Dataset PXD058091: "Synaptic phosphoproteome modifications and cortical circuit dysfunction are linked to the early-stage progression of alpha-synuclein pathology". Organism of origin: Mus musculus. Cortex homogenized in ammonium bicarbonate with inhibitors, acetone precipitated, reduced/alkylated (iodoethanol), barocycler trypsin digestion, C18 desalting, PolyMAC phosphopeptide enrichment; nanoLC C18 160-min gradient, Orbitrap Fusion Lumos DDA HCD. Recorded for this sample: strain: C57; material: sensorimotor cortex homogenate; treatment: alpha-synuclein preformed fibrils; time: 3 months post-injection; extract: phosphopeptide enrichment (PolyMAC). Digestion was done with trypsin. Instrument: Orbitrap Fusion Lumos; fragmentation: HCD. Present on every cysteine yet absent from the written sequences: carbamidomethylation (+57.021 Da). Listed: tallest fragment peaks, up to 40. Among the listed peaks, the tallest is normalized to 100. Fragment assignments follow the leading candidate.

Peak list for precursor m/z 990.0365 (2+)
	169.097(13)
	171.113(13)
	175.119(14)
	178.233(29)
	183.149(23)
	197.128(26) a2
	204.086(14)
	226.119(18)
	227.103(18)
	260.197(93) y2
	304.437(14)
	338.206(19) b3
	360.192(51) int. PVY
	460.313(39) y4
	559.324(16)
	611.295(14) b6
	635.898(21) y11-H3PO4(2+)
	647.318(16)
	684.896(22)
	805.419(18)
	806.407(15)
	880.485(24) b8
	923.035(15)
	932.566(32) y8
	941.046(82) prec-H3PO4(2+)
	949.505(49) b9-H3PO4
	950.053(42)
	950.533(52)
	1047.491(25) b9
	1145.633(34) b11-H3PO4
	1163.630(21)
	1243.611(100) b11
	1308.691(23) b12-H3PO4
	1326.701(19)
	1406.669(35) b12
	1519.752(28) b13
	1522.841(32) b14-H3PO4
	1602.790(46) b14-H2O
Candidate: [Gln->pyro-Glu]-QILSADLRS[Phospho]PVYLTVLK - 0.99
PTMs: cyclisation to pyroglutamate on the N-terminus and phosphorylation on S9
Calculated monoisotopic mass: 1978.0540 Da
Precursor error: +2.2 ppm
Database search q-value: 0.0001
Protein match: Puromycin-sensitive aminopeptidase (Npepps, Q11011)
Location: 738-754
Stretches of unproven order: Q1-L3, S4-D6, L7-R8, P10-V11, T14-V15, L16-K17